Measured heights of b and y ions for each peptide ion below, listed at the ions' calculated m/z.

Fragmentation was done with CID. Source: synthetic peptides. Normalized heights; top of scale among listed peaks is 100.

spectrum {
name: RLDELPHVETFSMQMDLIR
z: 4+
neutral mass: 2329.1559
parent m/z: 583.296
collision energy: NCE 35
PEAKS
175.1190/2.6 (y1)
193.1133/0.1 (b3++)
201.1472/1.2 (y3++)
270.1924/0.7 (b2)
288.2030/8.2 (y2)
314.1767/1.0 (b5++)
324.1809/9.9 (y5++)
385.2194/1.3 (b3)
388.2102/16.5 (y6++)
397.5436/0.9 (b10+++)
401.2871/11.8 (y3)
431.2325/2.0 (b7++)
446.5665/1.3 (b11+++)
453.7304/15.3 (y7++)
475.5771/8.1 (b12+++)
480.7667/2.7 (b8++)
497.2464/3.3 (y8++)
516.3140/48.8 (y4)
519.2573/20.4 (b13+++)
545.2880/7.3 (b9++)
561.9435/41.6 (b14+++)
568.6130/7.1 (y14+++)
570.7806/4.4 (y9++)
595.8118/4.9 (b10++)
606.3077/24.3 (y15+++)
621.3045/0.9 (y10++)
627.3461/2.5 (b5)
643.9659/7.6 (b16+++)
647.3545/62.5 (y5)
649.3218/6.4 (y16+++)
669.3461/24.2 (b11++)
681.6606/12.5 (b17+++)
687.6642/1.2 (y17+++)
712.8621/100.0 (b12++)
724.3988/1.2 (b6)
725.3589/2.3 (y18+++)
735.3600/2.9 (y12++)
775.4131/24.2 (y6)
778.3823/34.1 (b13++)
803.8895/0.2 (y13++)
842.4116/69.7 (b14++)
852.4158/0.5 (y14++)
906.4536/1.8 (y7)
907.9318/1.1 (b15++)
960.5261/0.2 (b8)
965.4453/6.8 (b16++)
973.4791/0.2 (y16++)
993.4856/0.7 (y8)
1021.9874/2.7 (b17++)
1030.9927/0.1 (y17++)
1089.5687/0.2 (b9)
1241.6017/0.1 (y10)
}

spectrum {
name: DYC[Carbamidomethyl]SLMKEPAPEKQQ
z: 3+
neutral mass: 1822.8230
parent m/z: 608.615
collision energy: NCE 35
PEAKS
202.1186/1.1 (y3++)
275.1350/2.1 (y2)
279.0975/3.6 (b2)
315.1663/66.2 (y5++)
399.2112/30.0 (y7++)
403.2299/3.8 (y3)
439.1282/7.1 (b3)
463.7325/3.1 (y8++)
514.2148/18.2 (b8++)
526.1602/9.0 (b4)
527.7800/11.5 (y9++)
532.2725/16.8 (y4)
562.7412/15.9 (b9++)
593.3002/26.9 (y10++)
598.2598/83.3 (b10++)
629.3253/100.0 (y5)
639.2443/8.4 (b5)
649.8423/14.6 (y11++)
693.3583/17.7 (y12++)
700.3624/10.1 (y6)
711.3074/4.7 (b12++)
770.2848/8.1 (b6)
773.3736/39.7 (y13++)
775.3549/13.0 (b13++)
797.4152/18.2 (y7)
839.3842/40.3 (b14++)
898.3798/3.2 (b7)
926.4578/1.3 (y8)
1027.4224/18.9 (b8)
1054.5527/1.4 (y9)
1124.4751/0.2 (b9)
1185.5933/0.1 (y10)
1195.5122/25.5 (b10)
}

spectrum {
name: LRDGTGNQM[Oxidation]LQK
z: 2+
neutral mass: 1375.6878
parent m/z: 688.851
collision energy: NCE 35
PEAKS
270.1924/27.8 (b2)
275.1714/11.6 (y2)
385.2194/89.1 (b3)
388.2554/22.5 (y3)
389.1998/8.0 (y6++)
442.2408/10.1 (b4)
495.2271/21.6 (b9++)
496.7451/1.9 (y9++)
535.2908/16.7 (y4)
543.2885/16.9 (b5)
551.7691/16.3 (b10++)
554.2586/0.5 (y10++)
600.3100/25.8 (b6)
615.7984/55.5 (b11++)
632.3091/26.6 (y11++)
663.3494/13.9 (y5)
714.3529/32.5 (b7)
777.3923/13.3 (y6)
834.4138/15.6 (y7)
842.4115/43.5 (b8)
935.4615/6.8 (y8)
989.4469/48.8 (b9)
992.4830/100.0 (y9)
1102.5310/77.5 (b10)
1107.5099/32.9 (y10)
1230.5896/77.1 (b11)
}

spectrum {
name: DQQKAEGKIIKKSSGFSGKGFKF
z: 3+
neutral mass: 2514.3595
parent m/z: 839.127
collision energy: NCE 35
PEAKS
244.0928/5.6 (b2)
249.6392/0.5 (y4++)
294.1812/11.1 (y2)
372.1514/11.6 (b3)
379.1774/3.4 (b7++)
441.2496/3.5 (y3)
459.2476/1.7 (y8++)
498.2711/14.7 (y4)
499.7669/12.1 (b9++)
500.2463/5.7 (b4)
531.2744/0.8 (y10++)
556.3090/16.5 (b10++)
571.2834/12.8 (b5)
574.7904/4.2 (y11++)
620.3564/43.8 (b11++)
626.3661/10.1 (y5)
638.8379/20.6 (y12++)
683.3875/10.0 (y6)
684.4039/83.5 (b12++)
700.3260/20.5 (b6)
702.8853/40.2 (y13++)
727.9199/17.0 (b13++)
759.4274/26.3 (y14++)
770.4196/19.9 (y7)
771.4359/36.3 (b14++)
873.4809/19.0 (b16++)
880.0169/4.9 (y16++)
885.4424/9.1 (b8)
908.5276/42.8 (y17++)
917.4880/24.7 (y8)
945.5076/9.2 (b18++)
973.0489/41.1 (y18++)
974.5094/33.1 (y9)
998.5266/12.4 (b9)
1008.5675/100.0 (y19++)
1009.5551/76.1 (b19++)
1038.0658/9.1 (b20++)
1061.5415/25.5 (y10)
1072.6150/66.0 (y20++)
1111.6000/78.0 (b21++)
1111.6106/78.0 (b10)
1136.6443/31.7 (y21++)
1148.5735/73.6 (y11)
1175.6475/1.3 (b22++)
1200.6736/0.4 (y22++)
1239.7056/14.8 (b11)
1276.6685/29.4 (y12)
1367.8005/0.6 (b12)
1404.7634/8.0 (y13)
1517.8475/1.1 (y14)
1541.8646/0.9 (b14)
1598.8860/0.3 (b15)
1630.9315/1.1 (y15)
}

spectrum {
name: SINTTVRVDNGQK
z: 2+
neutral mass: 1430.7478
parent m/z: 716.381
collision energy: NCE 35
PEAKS
275.1714/5.2 (y2)
315.1663/3.3 (b3)
332.1928/7.2 (y3)
386.7192/2.2 (b7++)
408.7198/4.0 (y7++)
416.2140/11.4 (b4)
446.2358/67.6 (y4)
458.2540/2.2 (y8++)
517.2617/3.1 (b5)
559.3016/17.6 (y10++)
561.2627/22.1 (y5)
579.2991/5.3 (b11++)
616.3231/44.5 (y11++)
616.3301/44.5 (b6)
643.3284/12.5 (b12++)
660.3311/16.7 (y6)
772.4312/19.3 (b7)
816.4323/17.8 (y7)
871.4996/7.6 (b8)
915.5007/17.5 (y8)
986.5266/100.0 (b9)
1016.5483/9.7 (y9)
1100.5695/16.0 (b10)
1117.5961/6.3 (y10)
1157.5909/10.8 (b11)
1231.6389/13.4 (y11)
1285.6495/28.6 (b12)
}

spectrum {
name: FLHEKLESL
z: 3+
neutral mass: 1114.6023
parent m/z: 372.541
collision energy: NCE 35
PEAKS
110.0706/0.2 (immonium H)
132.1019/10.3 (y1)
199.6130/1.0 (b3++)
219.1339/4.1 (y2)
261.1598/1.3 (b2)
264.1343/0.9 (b4++)
295.1814/1.4 (y5++)
328.1818/1.1 (b5++)
359.7027/0.6 (y6++)
384.7238/1.7 (b6++)
398.2187/3.4 (b3)
428.2322/5.6 (y7++)
449.2451/8.7 (b7++)
461.2606/1.7 (y4)
484.7742/26.4 (y8++)
492.7611/100.0 (b8++)
527.2612/3.8 (b4)
589.3555/0.6 (y5)
655.3562/0.1 (b5)
718.3981/0.7 (y6)
768.4403/0.2 (b6)
}

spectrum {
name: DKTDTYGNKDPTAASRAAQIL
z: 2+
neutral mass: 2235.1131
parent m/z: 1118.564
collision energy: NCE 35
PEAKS
345.1768/0.8 (b3)
373.2445/0.8 (y3)
444.2816/0.3 (y4)
460.2038/4.0 (b4)
501.2906/0.1 (y10++)
515.3188/0.2 (y5)
549.8170/0.3 (y11++)
561.2515/2.1 (b5)
607.3304/0.4 (y12++)
618.2806/0.5 (b11++)
671.3779/2.7 (y13++)
671.4199/2.7 (y6)
704.3230/0.3 (b13++)
724.3148/3.5 (b6)
728.3994/1.1 (y14++)
739.8416/0.5 (b14++)
756.9101/0.8 (y15++)
758.4519/8.0 (y7)
781.3363/2.9 (b7)
783.3575/0.4 (b15++)
829.4890/7.5 (y8)
838.4418/0.8 (y16++)
861.4081/3.8 (b16++)
888.9656/4.7 (y17++)
895.3792/6.5 (b8)
900.5261/5.5 (y9)
996.4745/11.0 (b19++)
997.0029/37.8 (y19++)
1001.5738/2.8 (y10)
1023.4742/16.5 (b9)
1053.0165/16.7 (b20++)
1061.0504/3.4 (y20++)
1098.6266/100.0 (y11)
}

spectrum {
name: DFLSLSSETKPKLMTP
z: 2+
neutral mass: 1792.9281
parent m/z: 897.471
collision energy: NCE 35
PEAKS
263.1026/8.2 (b2)
348.1588/4.0 (y3)
376.1867/14.1 (b3)
458.2702/2.8 (y8++)
461.2428/3.1 (y4)
463.2187/22.0 (b4)
566.3076/3.4 (y10++)
576.3028/15.7 (b5)
589.3378/4.0 (y5)
603.3060/1.8 (b11++)
663.3348/20.7 (b6)
666.3656/6.4 (y12++)
667.3535/7.4 (b12++)
686.3906/59.1 (y6)
709.8816/23.6 (y13++)
723.8956/20.5 (b13++)
750.3668/11.6 (b7)
766.4236/30.6 (y14++)
789.4158/40.0 (b14++)
814.4855/27.4 (y7)
839.9396/100.0 (b15++)
839.9578/100.0 (y15++)
879.4094/97.3 (b8)
915.5332/34.9 (y8)
980.4571/36.0 (b9)
1044.5758/12.2 (y9)
1108.5521/22.3 (b10)
1131.6078/30.7 (y10)
1205.6049/7.6 (b11)
1218.6399/49.4 (y11)
1331.7239/7.1 (y12)
1333.6998/14.5 (b12)
1418.7560/10.8 (y13)
1446.7838/13.1 (b13)
1531.8400/1.8 (y14)
1577.8243/18.8 (b14)
1678.8721/2.5 (b15)
1678.9084/2.5 (y15)
}

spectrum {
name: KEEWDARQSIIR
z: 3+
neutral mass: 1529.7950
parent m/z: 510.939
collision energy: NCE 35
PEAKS
175.1190/0.7 (y1)
194.0974/0.1 (b3++)
201.1472/0.1 (y3++)
258.1448/0.3 (b2)
288.2030/0.3 (y2)
380.1690/0.1 (b6++)
386.7430/0.6 (y6++)
387.1874/0.6 (b3)
401.2871/0.3 (y3)
422.2616/100.0 (y7++)
458.2196/0.4 (b7++)
479.7751/1.0 (y8++)
488.3191/0.6 (y4)
522.2489/0.1 (b8++)
565.7649/0.1 (b9++)
572.8147/3.7 (y9++)
573.2667/3.7 (b4)
616.3777/1.2 (y5)
622.3069/0.4 (b10++)
637.3360/10.9 (y10++)
678.8489/1.4 (b11++)
688.2937/21.5 (b5)
701.8573/32.0 (y11++)
759.3308/0.1 (b6)
772.4788/0.1 (y6)
843.5159/0.1 (y7)
915.4319/0.1 (b7)
1243.6066/0.1 (b10)
}

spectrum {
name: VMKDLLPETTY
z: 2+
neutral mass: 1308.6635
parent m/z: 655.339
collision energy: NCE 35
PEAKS
231.1162/0.8 (b2)
283.1288/3.0 (y2)
294.1647/0.2 (b5++)
350.7068/0.2 (b6++)
359.2112/0.6 (b3)
384.1765/1.4 (y3)
399.2331/0.4 (b7++)
463.7544/0.4 (b8++)
474.2381/3.9 (b4)
513.2191/1.3 (y4)
514.2783/1.3 (b9++)
540.2846/1.0 (y9++)
564.8021/13.4 (b10++)
587.3221/12.4 (b5)
605.8048/1.2 (y10++)
610.2719/100.0 (y5)
700.4062/89.9 (b6)
723.3560/12.5 (y6)
797.4590/1.9 (b7)
836.4400/1.2 (y7)
926.5016/2.3 (b8)
951.4670/1.7 (y8)
1027.5492/4.3 (b9)
1079.5619/4.4 (y9)
1128.5969/2.8 (b10)
1210.6024/0.2 (y10)
}

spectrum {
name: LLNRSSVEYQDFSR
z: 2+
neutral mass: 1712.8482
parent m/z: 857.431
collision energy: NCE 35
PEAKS
262.1510/1.1 (y2)
341.2183/0.8 (b3)
409.2194/60.5 (y3)
450.2509/0.1 (b8++)
497.3195/7.5 (b4)
522.2433/0.7 (y8++)
524.2463/6.2 (y4)
531.7825/0.4 (b9++)
584.3515/2.7 (b5)
595.8118/0.4 (b10++)
609.2753/0.4 (y10++)
652.3049/5.2 (y5)
653.3253/3.2 (b11++)
671.3835/3.3 (b6)
687.3259/3.9 (y11++)
744.3473/4.9 (y12++)
770.3755/9.4 (b13++)
770.4519/9.4 (b7)
800.8893/2.9 (y13++)
815.3682/47.2 (y6)
899.4945/43.9 (b8)
944.4108/15.7 (y7)
1043.4792/8.8 (y8)
1062.5579/10.9 (b9)
1130.5112/16.7 (y9)
1190.6165/10.8 (b10)
1217.5433/30.8 (y10)
1305.6433/100.0 (b11)
1373.6444/0.1 (y11)
1452.7118/4.6 (b12)
1487.6874/0.2 (y12)
1539.7438/5.2 (b13)
}